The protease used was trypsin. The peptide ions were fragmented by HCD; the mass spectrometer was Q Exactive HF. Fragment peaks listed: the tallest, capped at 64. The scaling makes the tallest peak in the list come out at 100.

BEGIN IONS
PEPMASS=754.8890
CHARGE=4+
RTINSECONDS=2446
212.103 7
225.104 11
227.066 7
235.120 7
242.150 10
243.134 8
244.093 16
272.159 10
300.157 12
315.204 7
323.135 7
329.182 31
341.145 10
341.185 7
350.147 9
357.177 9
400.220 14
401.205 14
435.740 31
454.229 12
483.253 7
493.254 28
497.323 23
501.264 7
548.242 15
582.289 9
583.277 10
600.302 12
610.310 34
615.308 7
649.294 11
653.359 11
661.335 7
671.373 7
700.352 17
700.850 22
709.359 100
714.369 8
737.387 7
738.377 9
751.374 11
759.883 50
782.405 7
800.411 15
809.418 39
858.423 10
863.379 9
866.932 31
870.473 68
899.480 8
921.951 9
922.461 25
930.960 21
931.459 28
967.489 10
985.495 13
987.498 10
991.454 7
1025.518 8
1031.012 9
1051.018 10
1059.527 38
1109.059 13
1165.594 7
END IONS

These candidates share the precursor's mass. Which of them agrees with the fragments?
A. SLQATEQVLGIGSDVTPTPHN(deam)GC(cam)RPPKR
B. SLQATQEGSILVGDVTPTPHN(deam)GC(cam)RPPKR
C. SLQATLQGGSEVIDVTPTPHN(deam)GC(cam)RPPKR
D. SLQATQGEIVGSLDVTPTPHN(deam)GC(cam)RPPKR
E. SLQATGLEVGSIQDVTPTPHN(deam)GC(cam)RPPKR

Answer: E
b and y ions matched: 13 for A, 13 for B, 13 for C, 13 for D and 21 for E.

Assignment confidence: 0.98
Interpreted peaks:
mz,ion
497.32,y4
870.47,y7 +GC(cam)R
435.74,y7 2+
985.50,y8 +N(deam)
493.25,y8 2+
610.31,y10 2+ +PH
709.36,y12 2+ +PT
759.88,y13 2+ +T
809.42,y14 2+ +V
866.93,y15 2+ +D
930.96,y16 2+ +Q
987.50,y17 2+ +I
1031.01,y18 2+ +S
1059.53,y19 2+ +G
1109.06,y20 2+ +V
329.18,b3 +SLQ
400.22,b4 +A
501.26,b5 +T
671.37,b7 +GL
800.41,b8 +E
899.48,b9 +V
700.35,y12-H2O 2+
700.85,y12-NH3 2+
751.37,y13-NH3 2+
858.42,y15-NH3 2+
921.95,y16-H2O 2+
1051.02,y19-NH3 2+
483.25,b5-H2O
653.36,b7-H2O
782.41,b8-H2O
1025.52,b11-H2O
235.12,int PH
242.15,int LQ
243.13,int LE
244.09,int QD
272.16,int TGL
300.16,int GLE
350.15,int PHN(deam)
357.18,int IQD
401.21,int TGLE
548.24,int PTPHN(deam)
931.46,y16 2+ 13C